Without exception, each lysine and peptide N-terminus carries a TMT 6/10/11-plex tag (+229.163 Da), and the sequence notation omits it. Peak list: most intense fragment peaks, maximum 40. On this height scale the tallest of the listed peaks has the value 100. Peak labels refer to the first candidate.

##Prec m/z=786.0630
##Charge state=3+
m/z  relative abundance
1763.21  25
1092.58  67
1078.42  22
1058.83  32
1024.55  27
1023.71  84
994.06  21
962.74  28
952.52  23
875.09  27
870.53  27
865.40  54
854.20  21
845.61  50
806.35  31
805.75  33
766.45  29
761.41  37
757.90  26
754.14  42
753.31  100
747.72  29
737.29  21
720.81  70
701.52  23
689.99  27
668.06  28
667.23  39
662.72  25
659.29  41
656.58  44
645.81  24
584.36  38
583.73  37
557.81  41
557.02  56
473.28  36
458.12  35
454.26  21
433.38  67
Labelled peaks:
- y_2 +GK, 433.38
- y_6, 845.61
- y_9^2+ +PGS[Phospho], 583.73
- y_10^2+ +S[Phospho], 667.23
- b_7, 952.52
- b_8 +A, 1023.71
- b_16^2+, 962.74
- b_12-H2O^2+, 747.72
- b_14-H3PO4^2+, 806.35
- parent-H3PO4^3+, 753.31
- b_8 M+1, 1024.55
Interpretation: DVLPQGLAS[Phospho]PGS[Phospho]PTDVGK
Conf.: very likely
Lower-ranked matches: nothing close
Chemical formula: C91[13C]8H166N22[15N]2O37P2
Intensity explained: 34%
Bonds covered: 5 of 17
Taxon: Drosophila melanogaster
Order taken from the database: D1-L7, P10-S12, P13-V16, G17-K18

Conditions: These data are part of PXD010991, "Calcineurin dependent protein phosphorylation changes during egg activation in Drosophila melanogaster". Sample source (organism): Drosophila melanogaster. The study examines how the calcium-activated phosphatase calcineurin regulates protein phosphorylation and abundance during egg stimulation in Drosophila. Mature oocytes and activated unfertilized eggs from control females and from females with germline calcineurin perturbation (CanB2 knockdown or constitutively active CnA) were compared by TMT10plex-labelled global proteomics and TiO2-enriched phosphoproteomics. Recorded for this sample: material: mature oocytes and activated unfertilized eggs (mixed in TMT set); extract: global proteome (high-pH reversed-phase fractions combined); mixed conditions: control and calcineurin-perturbed germline, oocyte and activated egg. Proteolysis: trypsin. For these measurements the instrument was Orbitrap Fusion. MS2 resolution: low (0.5 m/z tolerance).